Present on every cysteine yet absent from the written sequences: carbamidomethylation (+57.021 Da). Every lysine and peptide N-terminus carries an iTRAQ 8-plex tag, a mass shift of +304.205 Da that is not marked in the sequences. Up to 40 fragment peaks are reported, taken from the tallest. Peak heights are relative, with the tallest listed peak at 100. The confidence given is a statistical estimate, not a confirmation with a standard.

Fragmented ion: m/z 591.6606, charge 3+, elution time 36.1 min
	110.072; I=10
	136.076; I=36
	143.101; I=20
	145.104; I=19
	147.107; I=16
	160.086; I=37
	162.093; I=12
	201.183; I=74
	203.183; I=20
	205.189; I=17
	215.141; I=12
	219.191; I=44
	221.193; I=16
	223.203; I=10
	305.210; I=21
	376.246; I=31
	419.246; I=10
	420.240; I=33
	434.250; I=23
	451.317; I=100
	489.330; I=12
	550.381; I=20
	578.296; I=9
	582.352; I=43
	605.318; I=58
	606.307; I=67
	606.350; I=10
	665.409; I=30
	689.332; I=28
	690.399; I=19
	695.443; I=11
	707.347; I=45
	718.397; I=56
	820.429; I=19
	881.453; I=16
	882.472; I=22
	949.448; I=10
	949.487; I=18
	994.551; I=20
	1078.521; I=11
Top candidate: DGETLEELMK (fairly confident)
Share of listed intensity explained: 37% | Bond coverage: 8 of 9 | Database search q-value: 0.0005 | Taxon: Mus musculus | Neutral mass: 1771.960 Da | Order not fixed by the main ion series: G2-E3
Peak annotations: 305.210 [intact tag]; 420.240 [b(1)]; 451.317 [y(1)]; 582.352 [y(2)]; 606.307 [b(3)]; 689.332 [b(4)-H2O]; 695.443 [y(3)]; 707.347 [b(4)]; 820.429 [b(5)]; 949.487 [b(6)]; 1078.521 [b(7)]

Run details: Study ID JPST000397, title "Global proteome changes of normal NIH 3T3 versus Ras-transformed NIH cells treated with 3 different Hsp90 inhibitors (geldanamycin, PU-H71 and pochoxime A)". The biological source of the sample is Mus musculus. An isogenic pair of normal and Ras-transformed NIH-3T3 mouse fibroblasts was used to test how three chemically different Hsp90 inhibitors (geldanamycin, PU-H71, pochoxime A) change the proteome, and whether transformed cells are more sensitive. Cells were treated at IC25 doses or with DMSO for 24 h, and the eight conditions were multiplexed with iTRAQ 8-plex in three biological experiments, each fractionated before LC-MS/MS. Conditions of this sample: material: cultured fibroblast cells; time: 24 h treatment; medium: DMEM with 10% fetal bovine serum; mixed in run: normal NIH-3T3 and Ras-transformed NIH-3T3 cells treated with vehicle (DMSO), geldanamycin, PU-H71 or pochoxime A. The protease used was trypsin. Spectrometer: TripleTOF 5600.